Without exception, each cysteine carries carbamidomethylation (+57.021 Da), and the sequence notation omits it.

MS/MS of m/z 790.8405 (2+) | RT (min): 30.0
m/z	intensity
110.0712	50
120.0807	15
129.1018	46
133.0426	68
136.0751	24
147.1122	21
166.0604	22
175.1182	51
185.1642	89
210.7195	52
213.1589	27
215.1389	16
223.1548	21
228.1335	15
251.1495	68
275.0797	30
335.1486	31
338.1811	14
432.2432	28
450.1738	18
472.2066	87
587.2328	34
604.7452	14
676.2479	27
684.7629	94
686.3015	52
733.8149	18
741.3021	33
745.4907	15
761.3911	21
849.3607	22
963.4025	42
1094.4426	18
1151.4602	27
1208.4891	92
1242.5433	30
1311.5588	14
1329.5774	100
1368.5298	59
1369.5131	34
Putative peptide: VLCGGMNYVDHCR - almost certain
Chemical formula: C64H101N21O20S3 | Explained intensity: 63% | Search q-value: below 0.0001 | Protein match: Fumarylacetoacetate hydrolase domain-containing protein 2-like (LOC116302201, A0A6P8IKK9) | Residues: 80-92 | Observed mass: 1579.666 Da
Identified fragments: 110.0712 -> immonium H; 133.0426 -> immonium C(cam); 136.0751 -> immonium Y; 175.1182 -> y1; 185.1642 -> a2; 213.1589 -> b2; 275.0797 -> internal CGG; 335.1486 -> y2; 472.2066 -> y3; 587.2328 -> y4; 604.7452 -> y10++; 676.2479 -> y11-NH3++; 684.7629 -> y11++; 686.3015 -> y5; 741.3021 -> y12++; 849.3607 -> y6; 963.4025 -> y7; 1094.4426 -> y8; 1151.4602 -> y9; 1208.4891 -> y10; 1368.5298 -> y11

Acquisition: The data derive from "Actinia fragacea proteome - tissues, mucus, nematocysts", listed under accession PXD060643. Source organism: Actinia fragacea. Experimental condition: material: nematocysts; extract: SDT buffer protein extract, trypsin digest. Enzymatic digestion was performed using trypsin. Run on Q Exactive HF.